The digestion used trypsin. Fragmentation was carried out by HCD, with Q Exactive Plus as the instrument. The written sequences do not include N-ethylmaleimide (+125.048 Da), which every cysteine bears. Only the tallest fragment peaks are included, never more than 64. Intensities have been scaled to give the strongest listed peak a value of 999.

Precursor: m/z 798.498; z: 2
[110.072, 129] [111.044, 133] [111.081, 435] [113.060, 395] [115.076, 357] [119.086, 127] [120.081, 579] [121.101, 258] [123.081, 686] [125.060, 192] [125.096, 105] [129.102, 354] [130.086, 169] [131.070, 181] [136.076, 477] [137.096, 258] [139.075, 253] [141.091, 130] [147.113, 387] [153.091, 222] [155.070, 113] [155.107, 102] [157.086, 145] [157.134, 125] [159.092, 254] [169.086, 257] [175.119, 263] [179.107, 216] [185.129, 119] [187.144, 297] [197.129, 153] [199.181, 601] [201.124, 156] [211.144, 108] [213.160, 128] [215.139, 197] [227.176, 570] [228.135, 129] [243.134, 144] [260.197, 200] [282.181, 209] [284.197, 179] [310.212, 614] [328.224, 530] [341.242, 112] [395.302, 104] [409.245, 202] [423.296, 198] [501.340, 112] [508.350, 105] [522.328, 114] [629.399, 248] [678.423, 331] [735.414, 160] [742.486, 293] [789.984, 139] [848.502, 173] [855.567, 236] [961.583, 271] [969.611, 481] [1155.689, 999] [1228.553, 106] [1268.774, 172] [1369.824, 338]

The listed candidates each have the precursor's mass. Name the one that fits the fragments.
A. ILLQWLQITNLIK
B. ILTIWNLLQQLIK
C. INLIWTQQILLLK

It's B: ILTIWNLLQQLIK. b and y ions that find a matching peak: 4 for A, 12 for B and 4 for C.

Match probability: 0.99
Peak labels: 129.102 = y1-H2O, 130.086 = y1-NH3, 147.113 = y1, 159.092 = W immonium, 199.181 = a2, 227.176 = b2, 260.197 = y2, 310.212 = b3-H2O, 328.224 = b3, 423.296 = b4-H2O, 501.340 = y4, 629.399 = y5, 742.486 = y6, 789.984 = p-NH3++, 855.567 = y7, 969.611 = y8, 1155.689 = y9, 1268.774 = y10, 1369.824 = y11